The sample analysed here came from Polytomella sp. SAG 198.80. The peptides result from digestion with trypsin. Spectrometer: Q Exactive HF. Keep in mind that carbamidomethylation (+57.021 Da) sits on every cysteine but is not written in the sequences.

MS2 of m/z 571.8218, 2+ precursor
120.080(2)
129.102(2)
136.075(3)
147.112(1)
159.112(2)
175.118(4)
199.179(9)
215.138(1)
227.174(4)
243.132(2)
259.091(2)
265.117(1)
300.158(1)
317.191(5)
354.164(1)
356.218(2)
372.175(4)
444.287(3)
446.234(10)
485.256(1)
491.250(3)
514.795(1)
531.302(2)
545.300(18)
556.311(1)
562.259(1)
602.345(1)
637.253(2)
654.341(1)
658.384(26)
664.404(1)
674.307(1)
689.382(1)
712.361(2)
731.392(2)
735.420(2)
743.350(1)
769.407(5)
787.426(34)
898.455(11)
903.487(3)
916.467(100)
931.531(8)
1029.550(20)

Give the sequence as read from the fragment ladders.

The 2+ precursor ion, m/z 571.8218, has neutral mass 1141.629 Da.

The y ions, taken from the C-terminus, build up from water plus a proton (19.018):
y1 175.118: +156.100 = R
y3 317.191: +142.073 = perhaps A + A
y4 446.234: +129.043 = E
y5 545.300: +99.066 = V
y6 658.384: +113.084 = L/I
y7 787.426: +129.042 = E
y8 916.467: +129.041 = E
y9 1029.550: +113.083 = L/I
MH+ minus the last y ion: 113.09 = L/I

From the N-terminus, the b series, with one proton (1.007) as its origin:
b2 227.174: +226.167 = perhaps L/I + L/I
b3 356.218: +129.044 = E
b4 485.256: +129.038 = E

That gives LLEELVE(142.073 Da)R; these steps do not settle the rest. L = Leu or Ile.

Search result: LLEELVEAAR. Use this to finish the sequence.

142.073: AA, 142.074 by calculation
Its calculated mass is 1141.634 Da, and the precursor gives 1141.629.

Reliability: firm, 99%
Fragment ions:
mz,ion
175.12,y1
199.18,a2
215.14,int LE-CO
227.17,b2
243.13,int LE
259.09,int EE
317.19,y3
354.16,int LEE-H2O
356.22,b3
372.18,int LEE
446.23,y4
485.26,b4
545.30,y5
658.38,y6
787.43,y7
898.46,y8-H2O
916.47,y8
1029.55,y9